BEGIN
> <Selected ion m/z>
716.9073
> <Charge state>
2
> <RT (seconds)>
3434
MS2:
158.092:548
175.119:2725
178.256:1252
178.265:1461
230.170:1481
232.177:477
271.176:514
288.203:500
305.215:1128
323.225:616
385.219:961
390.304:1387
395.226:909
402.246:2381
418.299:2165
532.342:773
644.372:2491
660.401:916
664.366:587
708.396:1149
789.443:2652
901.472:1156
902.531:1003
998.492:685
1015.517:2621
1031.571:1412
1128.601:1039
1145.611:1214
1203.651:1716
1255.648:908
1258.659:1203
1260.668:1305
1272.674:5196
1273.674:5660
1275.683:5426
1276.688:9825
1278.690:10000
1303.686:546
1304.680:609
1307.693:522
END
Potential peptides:
  (+304.21)-LNQELENLR 99%
Mods: a TMTpro tag on the N-terminus
Share of listed intensity explained: 36%
Protein: Bone marrow stromal antigen 2 (Bst2, Q8R2Q8)
Matched peaks: 158.09 -> y1-NH3, 175.12 -> y1, 271.18 -> y2-NH3, 288.20 -> y2, 305.22 -> tag ion, 385.22 -> y3-NH3, 390.30 -> a1, 402.25 -> y3, 418.30 -> b1, 532.34 -> b2, 644.37 -> y5, 660.40 -> b3, 708.40 -> precursor-NH3^2+, 789.44 -> b4, 901.47 -> y7, 902.53 -> b5, 998.49 -> y8-NH3, 1015.52 -> y8, 1031.57 -> b6, 1145.61 -> b7

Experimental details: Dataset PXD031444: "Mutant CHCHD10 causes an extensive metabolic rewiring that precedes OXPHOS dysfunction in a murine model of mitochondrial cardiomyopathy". The sample was prepared from Mus musculus. Recorded for this sample: material: heart. The digest was prepared with trypsin. These are HCD spectra acquired on Orbitrap Fusion Lumos.